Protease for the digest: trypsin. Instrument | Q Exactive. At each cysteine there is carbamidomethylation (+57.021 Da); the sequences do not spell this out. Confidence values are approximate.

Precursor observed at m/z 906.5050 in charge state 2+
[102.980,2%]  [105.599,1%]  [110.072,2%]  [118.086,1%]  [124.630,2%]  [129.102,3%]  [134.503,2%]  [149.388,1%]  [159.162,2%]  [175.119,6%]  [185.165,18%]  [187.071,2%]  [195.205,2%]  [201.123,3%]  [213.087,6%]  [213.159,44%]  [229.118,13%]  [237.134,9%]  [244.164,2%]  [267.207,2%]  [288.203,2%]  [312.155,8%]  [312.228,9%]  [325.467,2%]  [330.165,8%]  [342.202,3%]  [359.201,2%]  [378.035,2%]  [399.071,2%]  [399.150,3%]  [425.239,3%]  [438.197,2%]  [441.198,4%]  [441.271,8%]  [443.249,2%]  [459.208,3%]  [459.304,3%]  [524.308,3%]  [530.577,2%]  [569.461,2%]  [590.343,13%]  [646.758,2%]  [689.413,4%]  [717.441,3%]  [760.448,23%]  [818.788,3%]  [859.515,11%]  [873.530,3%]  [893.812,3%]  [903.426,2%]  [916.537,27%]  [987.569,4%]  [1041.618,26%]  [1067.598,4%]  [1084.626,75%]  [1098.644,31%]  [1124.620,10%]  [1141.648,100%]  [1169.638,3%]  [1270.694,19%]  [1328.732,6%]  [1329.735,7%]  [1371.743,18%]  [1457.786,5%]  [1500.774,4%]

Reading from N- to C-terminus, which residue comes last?
R, arginine.

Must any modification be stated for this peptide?
Yes, carbamylation on K15.

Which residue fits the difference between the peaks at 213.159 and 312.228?
Peak-to-peak difference 99.069; matches valine (V), residue mass 99.068.

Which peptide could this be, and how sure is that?
VLVETEGPAGVAVMK[+43.0058]LR
Match probability: 0.90
Other contenders: none in contention

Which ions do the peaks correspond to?
175.119: y1, 288.203: y2, 459.304: y3, 590.343: y4, 689.413: y5, 760.448: y6, 859.515: y7, 916.537: y8, 987.569: y9, 1084.626: y10, 1141.648: y11, 1270.694: y12, 1371.743: y13, 1500.774: y14, 213.159: b2, 312.228: b3, 441.271: b4, 1067.598: y10-NH3, 1124.620: y11-NH3, 524.308: b5-H2O, 185.165: a2, 187.071: int EG, 201.123: int VE-CO, 229.118: int VE, 312.155: int VET-H2O, 330.165: int VET, 342.202: int LVE, 443.249: int LVET, 459.208: int VETE

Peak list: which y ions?
y1, y2, y3, y4, y5, y6, y7, y8, y9, y10, y11, y12, y13 and y14.

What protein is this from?
Enoyl-CoA delta isomerase 1, mitochondrial (Eci1, P42125), residues 34 to 50.

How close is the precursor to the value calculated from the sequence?
Compared with the calculated m/z (906.5060), the error amounts to -1.1 ppm.